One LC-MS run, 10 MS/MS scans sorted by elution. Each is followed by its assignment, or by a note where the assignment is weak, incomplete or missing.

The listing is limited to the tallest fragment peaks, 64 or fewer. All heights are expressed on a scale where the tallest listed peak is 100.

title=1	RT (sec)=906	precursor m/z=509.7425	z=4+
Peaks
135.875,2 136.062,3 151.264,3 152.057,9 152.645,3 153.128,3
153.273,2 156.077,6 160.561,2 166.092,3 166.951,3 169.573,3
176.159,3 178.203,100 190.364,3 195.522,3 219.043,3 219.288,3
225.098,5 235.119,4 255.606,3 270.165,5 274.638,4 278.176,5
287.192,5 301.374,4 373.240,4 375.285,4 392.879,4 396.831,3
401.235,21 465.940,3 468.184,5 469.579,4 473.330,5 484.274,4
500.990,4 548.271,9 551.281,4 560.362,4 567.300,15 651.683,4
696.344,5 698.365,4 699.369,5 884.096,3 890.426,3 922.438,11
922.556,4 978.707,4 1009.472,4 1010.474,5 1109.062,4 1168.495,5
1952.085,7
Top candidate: [+229.1629]-GNM[+15.9949]VDQHSPEEGTRPH (confidence 99%)
Assignments: 156.077 is y_1, 567.300 is y_5, 696.344 is y_6, 922.438 is y_8, 1009.472 is y_9, 287.192 is b_1, 401.235 is b_2, 548.271 is b_3, 890.426 is b_6, 235.119 is y_2-H2O, 484.274 is b_3-CH4SO, 698.365 is b_5-CH4SO, 373.240 is a_2, 468.184 is int(DQHS), 1010.474 is y_9 isotope

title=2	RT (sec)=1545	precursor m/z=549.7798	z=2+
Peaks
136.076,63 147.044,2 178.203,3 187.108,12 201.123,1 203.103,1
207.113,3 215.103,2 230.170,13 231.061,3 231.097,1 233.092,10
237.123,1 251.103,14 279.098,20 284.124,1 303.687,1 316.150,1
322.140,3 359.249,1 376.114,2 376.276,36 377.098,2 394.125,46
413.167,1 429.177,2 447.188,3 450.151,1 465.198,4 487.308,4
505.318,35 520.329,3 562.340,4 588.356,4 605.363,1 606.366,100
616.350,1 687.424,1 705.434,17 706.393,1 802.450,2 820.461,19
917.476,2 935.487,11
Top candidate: YDDVTEK[+229.1629] (confidence 99%)
Assignments: 376.276 is y_1, 505.318 is y_2, 606.366 is y_3, 705.434 is y_4, 820.461 is y_5, 935.487 is y_6, 279.098 is b_2, 394.125 is b_3, 359.249 is y_1-NH3, 487.308 is y_2-H2O, 588.356 is y_3-H2O, 687.424 is y_4-H2O, 802.450 is y_5-H2O, 917.476 is y_6-H2O, 376.114 is b_3-H2O, 251.103 is a_2, 187.108 is int(DV-CO), 201.123 is int(VT), 203.103 is int(TE-CO), 215.103 is int(DV), 231.061 is int(DD), 231.097 is int(TE), 316.150 is int(DVT), 136.076 is immonium Y, 230.170 is whole tag

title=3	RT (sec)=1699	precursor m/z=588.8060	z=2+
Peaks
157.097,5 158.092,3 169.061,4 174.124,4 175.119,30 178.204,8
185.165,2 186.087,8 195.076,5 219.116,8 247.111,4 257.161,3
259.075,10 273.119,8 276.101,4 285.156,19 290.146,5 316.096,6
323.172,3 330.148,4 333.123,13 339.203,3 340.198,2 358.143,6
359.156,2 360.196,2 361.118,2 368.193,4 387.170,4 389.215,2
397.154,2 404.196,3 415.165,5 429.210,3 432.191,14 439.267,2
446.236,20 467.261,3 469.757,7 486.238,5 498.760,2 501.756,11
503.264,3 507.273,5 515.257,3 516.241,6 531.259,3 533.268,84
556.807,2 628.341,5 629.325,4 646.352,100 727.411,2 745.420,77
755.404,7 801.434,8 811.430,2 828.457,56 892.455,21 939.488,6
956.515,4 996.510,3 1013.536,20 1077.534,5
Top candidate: VGQM[+15.9949]VISGVDR (confidence 99%)
Assignments: 175.119 is y_1, 290.146 is y_2, 389.215 is y_3, 446.236 is y_4, 533.268 is y_5, 646.352 is y_6, 745.420 is y_7, 892.455 is y_8, 1077.534 is y_10, 157.097 is b_2, 285.156 is b_3, 432.191 is b_4, 531.259 is b_5, 158.092 is y_1-NH3, 273.119 is y_2-NH3, 429.210 is y_4-NH3, 515.257 is y_5-H2O, 516.241 is y_5-NH3, 628.341 is y_6-H2O, 629.325 is y_6-NH3, 727.411 is y_7-H2O, 828.457 is y_8-CH4SO, 956.515 is y_9-CH4SO, 501.756 is y_9-H2O^2+, 1013.536 is y_10-CH4SO, 368.193 is b_4-CH4SO, 415.165 is b_4-NH3, 467.261 is b_5-CH4SO, 257.161 is a_3, 404.196 is a_4, 503.264 is a_5, 556.807 is parent-CH4SO^2+, 186.087 is int(GQ), 219.116 is int(M[+15.9949]V-CO), 247.111 is int(M[+15.9949]V), 276.101 is int(QM[+15.9949]), 333.123 is int(GQM[+15.9949]), 359.156 is int(SGVD), 360.196 is int(M[+15.9949]VI)

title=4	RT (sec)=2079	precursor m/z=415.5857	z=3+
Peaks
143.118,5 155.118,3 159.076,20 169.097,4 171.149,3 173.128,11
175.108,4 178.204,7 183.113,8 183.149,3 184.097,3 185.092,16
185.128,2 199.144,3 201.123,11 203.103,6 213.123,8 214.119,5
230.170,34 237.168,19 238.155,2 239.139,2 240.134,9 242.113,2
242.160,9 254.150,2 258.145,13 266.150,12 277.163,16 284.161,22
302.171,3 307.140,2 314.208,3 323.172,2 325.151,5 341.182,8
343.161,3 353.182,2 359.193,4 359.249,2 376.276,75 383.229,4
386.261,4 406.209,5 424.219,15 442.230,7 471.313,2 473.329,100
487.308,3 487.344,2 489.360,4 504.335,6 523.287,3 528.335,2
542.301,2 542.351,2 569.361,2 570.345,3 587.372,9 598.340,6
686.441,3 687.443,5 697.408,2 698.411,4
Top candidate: SAVTTVVNPK[+229.1629] (confidence 99%)
Assignments: 376.276 is y_1, 473.329 is y_2, 237.168 is y_2^2+, 587.372 is y_3, 686.441 is y_4, 159.076 is b_2, 258.145 is b_3, 359.193 is b_4, 359.249 is y_1-NH3, 569.361 is y_3-H2O, 570.345 is y_3-NH3, 240.134 is b_3-H2O, 341.182 is b_4-H2O, 442.230 is b_5-H2O, 171.149 is int(VV-CO), 173.128 is int(VT-CO), 175.108 is int(TT-CO), 183.113 is int(VT-H2O), 185.092 is int(TT-H2O), 199.144 is int(VV), 201.123 is int(VT), 203.103 is int(TT), 214.119 is int(VN), 284.161 is int(VTT-H2O), 302.171 is int(VTT), 230.170 is whole tag

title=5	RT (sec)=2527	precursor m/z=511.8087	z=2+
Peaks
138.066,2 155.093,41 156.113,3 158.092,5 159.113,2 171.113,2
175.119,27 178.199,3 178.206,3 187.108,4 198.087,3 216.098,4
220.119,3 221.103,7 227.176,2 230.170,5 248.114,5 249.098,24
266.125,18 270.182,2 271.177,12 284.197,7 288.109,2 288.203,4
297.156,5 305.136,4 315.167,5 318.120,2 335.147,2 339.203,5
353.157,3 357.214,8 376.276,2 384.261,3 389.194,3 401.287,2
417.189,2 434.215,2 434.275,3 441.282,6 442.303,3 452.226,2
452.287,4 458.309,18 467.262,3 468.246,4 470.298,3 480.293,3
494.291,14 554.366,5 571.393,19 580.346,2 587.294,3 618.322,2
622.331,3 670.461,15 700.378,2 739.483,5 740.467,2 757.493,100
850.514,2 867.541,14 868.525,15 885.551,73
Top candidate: HQSVIGLLR (confidence 99%)
Assignments: 175.119 is y_1, 288.203 is y_2, 401.287 is y_3, 458.309 is y_4, 571.393 is y_5, 670.461 is y_6, 757.493 is y_7, 885.551 is y_8, 266.125 is b_2, 353.157 is b_3, 452.226 is b_4, 622.331 is b_6, 158.092 is y_1-NH3, 271.177 is y_2-NH3, 384.261 is y_3-NH3, 441.282 is y_4-NH3, 554.366 is y_5-NH3, 739.483 is y_7-H2O, 740.467 is y_7-NH3, 867.541 is y_8-H2O, 868.525 is y_8-NH3, 434.275 is y_8-H2O^2+, 248.114 is b_2-H2O, 249.098 is b_2-NH3, 335.147 is b_3-H2O, 434.215 is b_4-H2O, 159.113 is int(SV-CO), 171.113 is int(IG), 187.108 is int(SV), 198.087 is int(QS-H2O), 216.098 is int(QS), 227.176 is int(LL), 270.182 is int(VIG), 284.197 is int(IGL), 297.156 is int(QSV-H2O), 315.167 is int(QSV), 357.214 is int(SVIG)

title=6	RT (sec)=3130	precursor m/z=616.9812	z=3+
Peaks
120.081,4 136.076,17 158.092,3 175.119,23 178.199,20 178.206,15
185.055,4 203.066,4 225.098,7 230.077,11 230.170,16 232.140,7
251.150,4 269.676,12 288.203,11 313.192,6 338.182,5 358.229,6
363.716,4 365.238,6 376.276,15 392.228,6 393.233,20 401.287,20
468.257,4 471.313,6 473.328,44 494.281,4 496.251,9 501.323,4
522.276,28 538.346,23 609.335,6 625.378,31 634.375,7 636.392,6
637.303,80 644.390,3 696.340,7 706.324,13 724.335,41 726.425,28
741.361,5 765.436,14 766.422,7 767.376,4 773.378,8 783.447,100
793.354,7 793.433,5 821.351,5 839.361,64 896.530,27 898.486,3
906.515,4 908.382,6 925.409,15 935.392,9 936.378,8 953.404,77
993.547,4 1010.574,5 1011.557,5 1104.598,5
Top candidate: [+229.1629]-YEDSN[+0.9840]NLGTSHLLR (confidence 98%)
Assignments: 175.119 is y_1, 288.203 is y_2, 401.287 is y_3, 538.346 is y_4, 269.676 is y_4^2+, 625.378 is y_5, 313.192 is y_5^2+, 726.425 is y_6, 363.716 is y_6^2+, 783.447 is y_7, 392.228 is y_7^2+, 896.530 is y_8, 1010.574 is y_9, 393.233 is b_1, 522.276 is b_2, 637.303 is b_3, 724.335 is b_4, 839.361 is b_5, 953.404 is b_6, 158.092 is y_1-NH3, 765.436 is y_7-H2O, 766.422 is y_7-NH3, 993.547 is y_9-NH3, 706.324 is b_4-H2O, 821.351 is b_5-H2O, 935.392 is b_6-H2O, 936.378 is b_6-NH3, 365.238 is a_1, 494.281 is a_2, 696.340 is a_4, 925.409 is a_6, 185.055 is int(DS-H2O), 203.066 is int(DS), 225.098 is int(SH), 230.077 is int(N[+0.9840]N), 251.150 is int(HL), 338.182 is int(SHL), 136.076 is immonium Y, 230.170 is whole tag

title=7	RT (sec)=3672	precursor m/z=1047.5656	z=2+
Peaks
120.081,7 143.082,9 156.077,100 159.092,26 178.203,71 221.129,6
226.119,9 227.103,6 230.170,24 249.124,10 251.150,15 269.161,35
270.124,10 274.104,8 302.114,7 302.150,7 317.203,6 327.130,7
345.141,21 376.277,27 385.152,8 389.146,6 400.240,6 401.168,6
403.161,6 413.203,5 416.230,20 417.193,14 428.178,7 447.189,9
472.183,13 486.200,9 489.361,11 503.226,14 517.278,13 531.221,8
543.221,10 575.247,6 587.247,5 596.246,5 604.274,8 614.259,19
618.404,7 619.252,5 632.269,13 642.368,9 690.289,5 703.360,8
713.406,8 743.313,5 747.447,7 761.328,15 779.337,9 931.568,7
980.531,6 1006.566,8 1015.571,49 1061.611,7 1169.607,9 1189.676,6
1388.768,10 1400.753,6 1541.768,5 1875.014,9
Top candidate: [+229.1629]-SM[+15.9949]LEAQQEALEELK[+229.1629] picked at isotope +1 (confidence 80%)
Assignments: 376.277 is y_1, 489.361 is y_2, 618.404 is y_3, 747.447 is y_4, 931.568 is y_6, 317.203 is b_1, 400.240 is b_2-CH4SO, 642.368 is b_4-CH4SO, 713.406 is b_5-CH4SO, 1169.607 is b_9-CH4SO, 230.170 is whole tag

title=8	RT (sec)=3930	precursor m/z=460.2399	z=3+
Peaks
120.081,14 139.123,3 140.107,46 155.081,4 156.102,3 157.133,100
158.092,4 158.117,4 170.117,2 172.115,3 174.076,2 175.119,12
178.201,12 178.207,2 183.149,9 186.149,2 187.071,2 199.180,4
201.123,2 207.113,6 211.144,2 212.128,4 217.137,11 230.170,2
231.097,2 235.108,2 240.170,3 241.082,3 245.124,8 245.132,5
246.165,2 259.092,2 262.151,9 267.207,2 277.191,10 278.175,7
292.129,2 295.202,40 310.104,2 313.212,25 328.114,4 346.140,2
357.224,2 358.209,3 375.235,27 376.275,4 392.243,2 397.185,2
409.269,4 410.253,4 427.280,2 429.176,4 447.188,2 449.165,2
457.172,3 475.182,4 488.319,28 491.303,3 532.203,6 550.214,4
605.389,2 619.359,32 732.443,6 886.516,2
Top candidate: EESFGPIMIISR (confidence 99%)
Assignments: 175.119 is y_1, 262.151 is y_2, 375.235 is y_3, 488.319 is y_4, 619.359 is y_5, 732.443 is y_6, 886.516 is y_8, 259.092 is b_2, 550.214 is b_5, 158.092 is y_1-NH3, 245.124 is y_2-NH3, 357.224 is y_3-H2O, 358.209 is y_3-NH3, 241.082 is b_2-H2O, 328.114 is b_3-H2O, 475.182 is b_4-H2O, 532.203 is b_5-H2O, 231.097 is a_2, 292.129 is int(SFG), 120.081 is immonium F

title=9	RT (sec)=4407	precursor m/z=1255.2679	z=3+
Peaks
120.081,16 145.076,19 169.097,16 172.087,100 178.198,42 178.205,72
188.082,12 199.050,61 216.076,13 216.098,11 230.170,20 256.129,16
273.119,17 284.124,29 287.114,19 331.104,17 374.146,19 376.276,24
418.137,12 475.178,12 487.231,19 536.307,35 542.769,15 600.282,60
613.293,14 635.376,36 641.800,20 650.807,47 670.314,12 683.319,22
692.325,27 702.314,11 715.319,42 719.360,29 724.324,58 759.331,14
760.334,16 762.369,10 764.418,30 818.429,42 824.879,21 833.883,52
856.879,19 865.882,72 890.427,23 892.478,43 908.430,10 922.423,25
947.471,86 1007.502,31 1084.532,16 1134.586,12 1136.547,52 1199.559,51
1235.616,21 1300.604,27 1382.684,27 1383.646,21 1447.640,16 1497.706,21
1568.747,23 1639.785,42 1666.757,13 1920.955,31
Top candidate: [+229.1629]-C[+57.0215]LSEVEHDTM[+15.9949]PADLPAIAADFVEDQEVC[+57.0215]K[+229.1629] (confidence 99%)
Assignments: 376.276 is y_1, 536.307 is y_2, 635.376 is y_3, 764.418 is y_4, 892.478 is y_5, 1007.502 is y_6, 1136.547 is y_7, 1235.616 is y_8, 1382.684 is y_9, 1497.706 is y_10, 1568.747 is y_11, 1639.785 is y_12, 1920.955 is y_15, 719.360 is b_4, 818.429 is b_5, 947.471 is b_6, 1084.532 is b_7, 542.769 is b_7^2+, 1199.559 is b_8, 600.282 is b_8^2+, 1300.604 is b_9, 650.807 is b_9^2+, 1447.640 is b_10, 724.324 is b_10^2+, 865.882 is b_13^2+, 922.423 is b_14^2+, 641.800 is b_9-H2O^2+, 1383.646 is b_10-CH4SO, 715.319 is b_10-H2O^2+, 1666.757 is b_13-CH4SO, 856.879 is b_13-H2O^2+, 169.097 is int(PA), 284.124 is int(PAD), 120.081 is immonium F, 230.170 is whole tag

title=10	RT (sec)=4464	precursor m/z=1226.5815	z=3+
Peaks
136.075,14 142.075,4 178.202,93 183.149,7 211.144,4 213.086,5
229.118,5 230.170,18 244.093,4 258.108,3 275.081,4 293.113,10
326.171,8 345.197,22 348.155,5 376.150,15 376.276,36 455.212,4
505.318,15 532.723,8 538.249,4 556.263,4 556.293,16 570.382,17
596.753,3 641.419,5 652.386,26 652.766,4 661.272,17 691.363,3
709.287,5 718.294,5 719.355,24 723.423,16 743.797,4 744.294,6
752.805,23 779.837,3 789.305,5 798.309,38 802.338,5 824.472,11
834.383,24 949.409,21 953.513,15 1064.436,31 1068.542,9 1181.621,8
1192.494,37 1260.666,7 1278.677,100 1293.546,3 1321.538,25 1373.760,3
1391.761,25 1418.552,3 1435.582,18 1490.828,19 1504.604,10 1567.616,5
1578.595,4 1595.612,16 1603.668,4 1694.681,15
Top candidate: [+229.1629]-DPNYDDDQENC[+57.0215]VYETVVLPLDETAFEK[+229.1629] picked at isotope +1 (confidence 99%)
Assignments: 376.276 is y_1, 505.318 is y_2, 652.386 is y_3, 723.423 is y_4, 824.472 is y_5, 953.513 is y_6, 1068.542 is y_7, 1181.621 is y_8, 1278.677 is y_9, 1391.761 is y_10, 1490.828 is y_11, 345.197 is b_1, 556.293 is b_3, 719.355 is b_4, 834.383 is b_5, 949.409 is b_6, 1064.436 is b_7, 1192.494 is b_8, 1321.538 is b_9, 1435.582 is b_10, 1595.612 is b_11, 1694.681 is b_12, 1260.666 is y_9-H2O, 1373.760 is y_10-H2O, 1418.552 is b_10-NH3, 1578.595 is b_11-NH3, 691.363 is a_4, 1293.546 is a_9, 1567.616 is a_11, 183.149 is int(LP-CO), 211.144 is int(LP), 229.118 is int(LD), 244.093 is int(DQ), 258.108 is int(QE), 275.081 is int(NC[+57.0215]), 293.113 is int(YE), 326.171 is int(PLD), 348.155 is int(AFE), 455.212 is int(PLDE), 556.263 is int(PLDET), 136.075 is immonium Y, 230.170 is whole tag

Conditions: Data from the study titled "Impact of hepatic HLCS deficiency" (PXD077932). Biological source: Mus musculus. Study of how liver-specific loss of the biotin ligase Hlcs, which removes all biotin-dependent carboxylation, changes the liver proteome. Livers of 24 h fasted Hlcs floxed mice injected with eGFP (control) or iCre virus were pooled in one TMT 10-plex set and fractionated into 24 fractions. Recorded for this sample: run type: fraction series; material: liver; genotype: Hlcs floxed; time: 24 h fasted; tmt mix: eGFP-injected control and iCre-injected Hlcs liver knockout; fraction: 19. Proteins were subjected to digestion with trypsin. MS instrument: Orbitrap Fusion Lumos | fragmentation: HCD.